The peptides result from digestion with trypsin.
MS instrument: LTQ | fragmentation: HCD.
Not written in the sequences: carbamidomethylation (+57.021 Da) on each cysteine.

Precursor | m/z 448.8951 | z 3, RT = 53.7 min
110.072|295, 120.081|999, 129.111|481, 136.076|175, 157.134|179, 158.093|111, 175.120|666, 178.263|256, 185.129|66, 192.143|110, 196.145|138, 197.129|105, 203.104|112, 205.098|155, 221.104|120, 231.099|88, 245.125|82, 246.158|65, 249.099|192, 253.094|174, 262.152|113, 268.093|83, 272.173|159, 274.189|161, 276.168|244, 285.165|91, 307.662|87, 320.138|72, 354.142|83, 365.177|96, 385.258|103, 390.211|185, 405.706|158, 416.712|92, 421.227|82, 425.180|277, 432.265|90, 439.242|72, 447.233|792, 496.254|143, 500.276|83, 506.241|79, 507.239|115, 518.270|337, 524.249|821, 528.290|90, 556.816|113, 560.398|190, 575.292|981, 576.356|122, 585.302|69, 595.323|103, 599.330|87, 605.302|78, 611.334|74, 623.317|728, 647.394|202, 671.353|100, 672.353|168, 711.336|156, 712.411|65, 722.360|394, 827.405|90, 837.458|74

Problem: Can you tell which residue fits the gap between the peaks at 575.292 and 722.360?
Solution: They sit 147.068 apart, and that matches phenylalanine (F) (residue mass 147.068).

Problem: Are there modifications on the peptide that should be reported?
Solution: No reportable modification.

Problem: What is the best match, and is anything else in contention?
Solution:
#1 HDTAVVFGAGGASR: 99%

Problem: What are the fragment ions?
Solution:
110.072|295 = imm. H, 120.081|999 = imm. F, 129.111|481 = unknown, 136.076|175 = unknown, 157.134|179 = unknown, 158.093|111 = y1-NH3, 175.120|666 = y1, 178.263|256 = unknown, 185.129|66 = unknown, 192.143|110 = unknown, 196.145|138 = unknown, 197.129|105 = unknown, 203.104|112 = unknown, 205.098|155 = internal-FG, 221.104|120 = unknown, 231.099|88 = unknown, 245.125|82 = y2-NH3, 246.158|65 = unknown, 249.099|192 = unknown, 253.094|174 = b2, 262.152|113 = y2, 268.093|83 = unknown, 272.173|159 = unknown, 274.189|161 = unknown, 276.168|244 = unknown, 285.165|91 = unknown, 307.662|87 = unknown, 320.138|72 = unknown, 354.142|83 = b3, 365.177|96 = unknown, 385.258|103 = unknown, 390.211|185 = y4, 405.706|158 = unknown, 416.712|92 = unknown, 421.227|82 = unknown, 425.180|277 = b4, 432.265|90 = unknown, 439.242|72 = unknown, 447.233|792 = y5, 496.254|143 = a5, 500.276|83 = unknown, 506.241|79 = b5-H2O, 507.239|115 = unknown, 518.270|337 = y6, 524.249|821 = b5, 528.290|90 = unknown, 556.816|113 = unknown, 560.398|190 = unknown, 575.292|981 = y7, 576.356|122 = unknown, 585.302|69 = unknown, 595.323|103 = a6, 599.330|87 = unknown, 605.302|78 = b6-H2O, 611.334|74 = unknown, 623.317|728 = b6, 647.394|202 = unknown, 671.353|100 = unknown, 672.353|168 = unknown, 711.336|156 = unknown, 712.411|65 = unknown, 722.360|394 = y8, 827.405|90 = b8, 837.458|74 = unknown

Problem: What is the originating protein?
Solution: Shikimate dehydrogenase (NADP(+)) (aroE, Q2KE99), residues 129 to 142.